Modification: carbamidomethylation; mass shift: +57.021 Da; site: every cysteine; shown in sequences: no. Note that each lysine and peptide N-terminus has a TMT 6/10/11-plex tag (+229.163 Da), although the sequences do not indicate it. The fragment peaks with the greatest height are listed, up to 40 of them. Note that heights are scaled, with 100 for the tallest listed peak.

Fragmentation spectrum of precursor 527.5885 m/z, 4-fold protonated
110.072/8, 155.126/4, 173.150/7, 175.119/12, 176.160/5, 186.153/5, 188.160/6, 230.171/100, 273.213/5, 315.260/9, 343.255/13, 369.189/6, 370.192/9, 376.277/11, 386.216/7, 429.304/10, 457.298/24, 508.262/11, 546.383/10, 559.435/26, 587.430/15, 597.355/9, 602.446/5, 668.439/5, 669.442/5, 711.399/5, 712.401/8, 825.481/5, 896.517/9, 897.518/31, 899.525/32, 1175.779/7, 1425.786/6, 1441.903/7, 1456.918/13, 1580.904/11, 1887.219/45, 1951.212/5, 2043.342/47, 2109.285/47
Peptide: KPM(+15.99)TTKDLLK (very likely, 90%)
Modifications: oxidation on M3; Formula: C84[13C]16H175N17[15N]4O24S; Calculated monoisotopic mass: 2106.3258 Da; Explained intensity: 31%; Bond coverage: 4 of 9; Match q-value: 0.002; Source protein: General transcription factor IIF subunit 1 (GTF2F1, P35269); Protein positions: 466-475; Protein's organism: Homo sapiens; Observed mass: 2106.325 Da; Order not shown by the fragments: P2-T4, T5-D7
Annotation:
230.171	cleaved tag
559.435	a1
587.430	b1
1456.918	y9-CH4SO
376.277	y1
1175.779	y6
1441.903	b7-CH4SO
602.446	y3

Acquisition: The sample under study is from Homo sapiens. Sample conditions: strain: iPSC line with NKX2-1 GFP and SFTPC tdTomato reporters; material: iPSC-derived alveolar epithelial type 2 cells; genotype: doxycycline-inducible KRAS G12D in AAVS1; extract: whole proteome; tmt mix: doxycycline vs vehicle. Protease for the digest: trypsin. Analysis was carried out on Q Exactive HF-X. These are deconvoluted peaks, so an ion of higher charge, the precursor included, can appear at its 1+ m/z.